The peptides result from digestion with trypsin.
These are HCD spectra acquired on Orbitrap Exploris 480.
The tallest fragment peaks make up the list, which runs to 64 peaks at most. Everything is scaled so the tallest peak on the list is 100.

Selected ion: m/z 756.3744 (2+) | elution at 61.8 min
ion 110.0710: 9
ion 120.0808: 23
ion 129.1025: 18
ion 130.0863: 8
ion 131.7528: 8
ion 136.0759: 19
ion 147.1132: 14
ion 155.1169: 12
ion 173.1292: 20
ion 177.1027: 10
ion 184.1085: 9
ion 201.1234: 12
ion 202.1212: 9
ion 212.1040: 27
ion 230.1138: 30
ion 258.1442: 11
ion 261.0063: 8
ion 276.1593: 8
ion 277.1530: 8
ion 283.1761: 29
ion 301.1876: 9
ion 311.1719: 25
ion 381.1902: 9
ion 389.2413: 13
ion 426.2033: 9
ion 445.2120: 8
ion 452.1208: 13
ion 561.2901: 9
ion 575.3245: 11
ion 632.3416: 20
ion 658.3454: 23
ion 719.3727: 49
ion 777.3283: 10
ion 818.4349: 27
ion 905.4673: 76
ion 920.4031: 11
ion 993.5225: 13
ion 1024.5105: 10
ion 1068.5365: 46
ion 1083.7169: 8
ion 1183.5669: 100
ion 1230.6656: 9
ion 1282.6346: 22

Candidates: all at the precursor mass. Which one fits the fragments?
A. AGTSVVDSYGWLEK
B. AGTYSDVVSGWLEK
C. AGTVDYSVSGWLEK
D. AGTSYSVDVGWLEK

Which one? C, AGTVDYSVSGWLEK. Matches (b and y ions) = 7 for A, 9 for B, 12 for C and 7 for D.

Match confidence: 99%
Peak labels: y1-H2O+ (129.1025), y1-NH3+ (130.0863), imm. Y (136.0759), y1+ (147.1132), internal-TV-CO (173.1292), internal-TV (201.1234), a3+ (202.1212), b3-H2O+ (212.1040), b3+ (230.1138), y2-H2O+ (258.1442), y2+ (276.1593), b4-H2O+ (311.1719), y3+ (389.2413), b5-H2O+ (426.2033), y4+ (575.3245), y5+ (632.3416), y6+ (719.3727), y7+ (818.4349), y8+ (905.4673), y9+ (1068.5365), y10+ (1183.5669), y11+ (1282.6346)